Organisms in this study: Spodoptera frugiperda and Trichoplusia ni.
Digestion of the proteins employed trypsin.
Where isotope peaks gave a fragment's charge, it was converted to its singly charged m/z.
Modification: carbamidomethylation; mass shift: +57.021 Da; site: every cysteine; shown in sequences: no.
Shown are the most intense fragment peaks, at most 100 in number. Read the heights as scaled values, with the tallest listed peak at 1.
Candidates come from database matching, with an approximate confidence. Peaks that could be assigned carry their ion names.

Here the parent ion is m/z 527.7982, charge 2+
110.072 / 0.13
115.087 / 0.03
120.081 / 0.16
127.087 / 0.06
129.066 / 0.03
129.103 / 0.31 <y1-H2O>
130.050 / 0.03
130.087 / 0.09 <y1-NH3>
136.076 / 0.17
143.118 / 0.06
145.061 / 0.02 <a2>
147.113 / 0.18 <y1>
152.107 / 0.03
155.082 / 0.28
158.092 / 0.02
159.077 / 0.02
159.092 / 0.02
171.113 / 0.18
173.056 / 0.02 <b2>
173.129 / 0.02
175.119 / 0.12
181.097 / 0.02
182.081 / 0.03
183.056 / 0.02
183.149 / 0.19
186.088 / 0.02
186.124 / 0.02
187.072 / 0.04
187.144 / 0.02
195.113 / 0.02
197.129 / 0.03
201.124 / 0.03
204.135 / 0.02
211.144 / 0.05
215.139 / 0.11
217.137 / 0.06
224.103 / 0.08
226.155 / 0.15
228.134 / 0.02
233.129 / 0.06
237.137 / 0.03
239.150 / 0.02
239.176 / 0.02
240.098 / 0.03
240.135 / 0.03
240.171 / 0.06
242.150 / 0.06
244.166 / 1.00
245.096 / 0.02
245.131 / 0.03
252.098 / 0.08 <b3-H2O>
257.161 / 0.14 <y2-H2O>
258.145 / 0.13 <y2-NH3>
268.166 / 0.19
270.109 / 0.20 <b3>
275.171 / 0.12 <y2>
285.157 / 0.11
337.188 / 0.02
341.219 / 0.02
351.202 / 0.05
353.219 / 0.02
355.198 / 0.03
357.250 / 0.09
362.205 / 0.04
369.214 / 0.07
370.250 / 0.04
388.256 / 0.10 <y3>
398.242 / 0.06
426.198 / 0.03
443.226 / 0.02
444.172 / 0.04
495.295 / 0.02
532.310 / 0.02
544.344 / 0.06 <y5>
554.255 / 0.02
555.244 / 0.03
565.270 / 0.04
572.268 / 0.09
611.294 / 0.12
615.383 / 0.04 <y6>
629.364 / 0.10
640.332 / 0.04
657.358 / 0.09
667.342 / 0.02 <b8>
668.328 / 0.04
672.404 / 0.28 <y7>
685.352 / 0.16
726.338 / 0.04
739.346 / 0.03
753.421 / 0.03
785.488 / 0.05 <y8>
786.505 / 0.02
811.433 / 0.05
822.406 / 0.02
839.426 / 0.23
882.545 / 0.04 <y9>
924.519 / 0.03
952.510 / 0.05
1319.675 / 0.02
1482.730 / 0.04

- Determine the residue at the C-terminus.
  Lysine (K)

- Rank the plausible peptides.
  DGPLGAGVIQK 0.99

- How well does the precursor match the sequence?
  Since the calculated m/z is 527.7982, the error works out to 0.0 ppm.